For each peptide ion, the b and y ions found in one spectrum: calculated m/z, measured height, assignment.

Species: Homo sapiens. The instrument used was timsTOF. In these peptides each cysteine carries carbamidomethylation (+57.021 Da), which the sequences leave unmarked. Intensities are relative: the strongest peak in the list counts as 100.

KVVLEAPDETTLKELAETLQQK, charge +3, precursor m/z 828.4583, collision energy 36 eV
594.335	100.0 <y_10^2+>
958.005	92.6 <y_17^2+>
569.366	83.2 <b_5>
440.323	77.9 <b_4>
922.486	72.6 <y_16^2+>
1022.526	69.5 <y_18^2+>
1128.602	61.0 <y_20^2+>
369.231	56.8 <b_7^2+>
640.403	56.8 <b_6>
746.404	53.7 <y_6>
1187.663	47.4 <y_10>
817.441	42.1 <y_7>

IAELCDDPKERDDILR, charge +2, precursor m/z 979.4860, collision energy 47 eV
516.314	100.0 <y_4>
314.171	43.7 <b_3>
401.287	42.2 <y_3>
787.442	7.4 <y_6>
817.340	6.7 <b_7>

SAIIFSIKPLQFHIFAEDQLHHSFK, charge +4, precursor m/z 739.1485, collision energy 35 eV
606.294	100.0 <y_10^2+>
532.313	92.2 <b_5>
741.927	87.1 <b_13^2+>
878.434	87.1 <y_14^2+>
798.469	63.8 <b_14^2+>
272.160	58.6 <b_3>
1047.531	58.6 <y_17^2+>
896.474	54.3 <y_7>
518.272	53.5 <y_4>
381.213	51.7 <y_3>
1111.579	50.9 <y_18^2+>
385.245	50.0 <b_4>
655.331	44.0 <y_5>
1029.557	31.9 <b_18^2+>

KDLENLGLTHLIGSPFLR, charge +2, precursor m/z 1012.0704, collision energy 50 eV
619.356	100.0 <y_5>
532.324	89.0 <y_4>
486.256	85.0 <b_4>
713.383	79.0 <b_6>
770.404	73.0 <b_7>
883.488	65.0 <b_8>
676.378	60.0 <y_6>
1140.652	56.0 <y_10>
600.299	54.0 <b_5>
789.462	49.0 <y_7>
1039.605	49.0 <y_9>
1234.679	47.0 <b_11>
902.546	26.0 <y_8>

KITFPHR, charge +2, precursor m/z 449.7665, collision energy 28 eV
770.431	100.0 <y_6>
657.347	54.8 <y_5>
312.178	36.2 <y_2>
556.299	21.4 <y_4>
409.231	16.2 <y_3>

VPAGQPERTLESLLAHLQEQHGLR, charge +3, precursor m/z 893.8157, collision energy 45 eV
651.357	100.0 <y_11^2+>
872.479	79.0 <y_15^2+>
633.328	74.8 <b_12^2+>
936.490	56.6 <b_9>
689.870	56.0 <b_13^2+>
707.899	54.5 <y_12^2+>
739.385	51.0 <y_6>
559.297	50.3 <y_9^2+>
550.298	49.0 <b_6>
907.002	49.0 <b_17^2+>
268.166	44.8 <b_3>
1378.733	43.4 <b_13>
1301.707	42.7 <y_11>
434.225	39.2 <y_7^2+>
980.527	39.2 <y_8>
867.443	34.3 <y_7>
850.460	33.6 <b_16^2+>
1265.648	27.3 <b_12>
1196.622	25.2 <b_22^2+>
490.767	7.7 <y_8^2+>

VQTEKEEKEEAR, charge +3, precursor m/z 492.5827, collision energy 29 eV
624.807	100.0 <y_10^2+>
761.379	70.2 <y_6>
890.421	69.4 <y_7>
509.762	57.8 <y_8^2+>
632.336	49.2 <y_5>
574.283	43.0 <y_9^2+>
381.193	41.5 <y_6^2+>
1018.516	36.0 <y_8>
688.836	34.9 <y_11^2+>
504.241	29.1 <y_4>
458.225	27.5 <b_4>
375.199	26.0 <y_3>
551.275	25.6 <b_9^2+>
844.405	24.0 <b_7>
615.796	20.9 <b_10^2+>
715.362	19.0 <b_6>

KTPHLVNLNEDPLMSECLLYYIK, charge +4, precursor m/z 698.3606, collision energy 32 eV
551.286	100.0 <y_8^2+>
395.732	83.7 <b_7^2+>
586.324	65.9 <y_4>
573.817	57.8 <b_10^2+>
1188.597	57.0 <y_9>
631.330	55.6 <b_11^2+>
736.399	54.1 <b_13^2+>
972.522	43.7 <y_7>
1101.565	40.0 <y_8>
1046.514	33.3 <b_18^2+>
1146.627	33.3 <b_10>
699.408	31.9 <y_5>
812.492	31.1 <y_6>
423.260	21.5 <y_3>
577.346	20.7 <b_5>
1319.637	20.0 <y_10>
676.414	17.0 <b_6>

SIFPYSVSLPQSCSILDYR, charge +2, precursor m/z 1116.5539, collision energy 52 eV
566.293	100.0 <y_4>
1438.699	95.6 <y_12>
608.308	92.2 <b_5>
766.409	91.1 <y_6>
445.245	88.9 <b_4>
1238.583	86.7 <y_10>
926.440	77.8 <y_7>
338.182	76.7 <y_2>
1091.577	68.9 <b_10>
348.192	62.2 <b_3>
794.408	45.6 <b_7>
695.340	26.7 <b_6>

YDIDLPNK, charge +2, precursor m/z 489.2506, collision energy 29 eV
358.208	100.0 <y_3>
699.404	66.2 <y_6>
471.293	65.9 <y_4>
586.320	52.0 <y_5>
814.430	27.0 <y_7>
831.388	22.7 <b_7>
279.098	19.7 <b_2>
507.209	17.7 <b_4>
717.345	17.4 <b_6>
261.156	15.4 <y_2>
392.182	14.4 <b_3>

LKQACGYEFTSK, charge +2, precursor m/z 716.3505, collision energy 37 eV
950.440	100.0 <b_8>
601.313	96.7 <b_5>
370.245	60.0 <b_3>
1062.456	58.9 <y_9>
831.388	56.7 <y_7>
1190.515	47.8 <y_10>
991.419	35.5 <y_8>
482.261	31.1 <y_4>